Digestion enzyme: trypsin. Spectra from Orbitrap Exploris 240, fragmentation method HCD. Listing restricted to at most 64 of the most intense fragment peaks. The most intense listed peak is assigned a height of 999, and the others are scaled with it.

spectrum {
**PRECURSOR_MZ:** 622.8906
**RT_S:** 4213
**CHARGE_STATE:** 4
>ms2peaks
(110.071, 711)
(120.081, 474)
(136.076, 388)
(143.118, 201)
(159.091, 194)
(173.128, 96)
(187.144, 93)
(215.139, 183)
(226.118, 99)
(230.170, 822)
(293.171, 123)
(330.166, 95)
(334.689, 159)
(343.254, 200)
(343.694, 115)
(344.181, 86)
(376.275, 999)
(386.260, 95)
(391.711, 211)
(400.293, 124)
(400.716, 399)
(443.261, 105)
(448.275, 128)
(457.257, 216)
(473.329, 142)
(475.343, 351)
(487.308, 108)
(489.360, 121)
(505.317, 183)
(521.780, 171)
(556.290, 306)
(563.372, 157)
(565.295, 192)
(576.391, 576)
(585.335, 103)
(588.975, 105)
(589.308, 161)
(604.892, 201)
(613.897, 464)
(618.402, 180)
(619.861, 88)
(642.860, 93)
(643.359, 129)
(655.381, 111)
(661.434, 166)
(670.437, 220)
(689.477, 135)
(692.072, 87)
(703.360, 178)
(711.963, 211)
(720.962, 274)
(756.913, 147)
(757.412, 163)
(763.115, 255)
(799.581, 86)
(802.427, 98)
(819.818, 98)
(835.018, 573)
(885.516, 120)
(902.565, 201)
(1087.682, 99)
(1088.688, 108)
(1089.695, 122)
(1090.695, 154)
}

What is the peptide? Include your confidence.
  [+229.1629]-VK[+229.1629]IPAGTTLTLDMLTVK[+229.1629] | 99%

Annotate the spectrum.
* 376.275 = y1
* 475.343 = y2
* 576.391 = y3
* 689.477 = y4
* 799.581 = b3
* 400.293 = b3²⁺
* 563.372 = b7²⁺
* 613.897 = b8²⁺
* 670.437 = b9²⁺
* 720.962 = b10²⁺
* 835.018 = b12²⁺
* 604.892 = b8-H2O²⁺
* 661.434 = b9-H2O²⁺
* 711.963 = b10-H2O²⁺
* 226.118 = internal-PAG
* 330.166 = internal-TLD
* 230.170 = tag ion

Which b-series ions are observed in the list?
b3, b7, b8, b9, b10 and b12.